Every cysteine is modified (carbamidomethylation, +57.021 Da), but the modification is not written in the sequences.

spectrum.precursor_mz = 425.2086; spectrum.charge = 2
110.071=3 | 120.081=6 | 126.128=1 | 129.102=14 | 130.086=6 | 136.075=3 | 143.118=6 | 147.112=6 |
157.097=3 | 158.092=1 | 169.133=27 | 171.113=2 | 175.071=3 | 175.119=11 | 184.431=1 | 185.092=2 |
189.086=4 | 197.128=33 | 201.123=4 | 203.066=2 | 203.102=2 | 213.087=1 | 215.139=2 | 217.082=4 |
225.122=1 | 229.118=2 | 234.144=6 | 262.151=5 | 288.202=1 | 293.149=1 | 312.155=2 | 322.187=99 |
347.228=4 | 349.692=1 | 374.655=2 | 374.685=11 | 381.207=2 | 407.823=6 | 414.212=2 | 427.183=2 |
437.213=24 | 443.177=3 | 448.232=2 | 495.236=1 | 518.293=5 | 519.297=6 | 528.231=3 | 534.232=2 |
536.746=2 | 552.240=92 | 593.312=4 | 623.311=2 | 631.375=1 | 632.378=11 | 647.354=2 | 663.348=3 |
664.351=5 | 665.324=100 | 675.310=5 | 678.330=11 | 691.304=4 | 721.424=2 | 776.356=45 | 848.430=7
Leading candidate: ESDLT[Dehydrated]FR (0.30); or ESD[Dehydrated]LTFR (0.30); or anything else (0.40)
Peak labels (best match): immonium F (120.08); y1-NH3 (158.09); y1 (175.12); a2 (189.09); b2 (217.08); int DLT[Dehydrated] (312.16); y2 (322.19); b4-H2O (427.18); b5 (528.23)

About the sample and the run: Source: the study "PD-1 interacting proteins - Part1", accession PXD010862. In terms of species, the sample is from Mus musculus. The sample: material: CD4+ effector T cells; extract: Strep-Tactin affinity purification of PD-1 complexes. Cleavage enzyme: trypsin. Recorded on Orbitrap Fusion Lumos. Where isotope peaks gave a fragment's charge, it was converted to its singly charged m/z.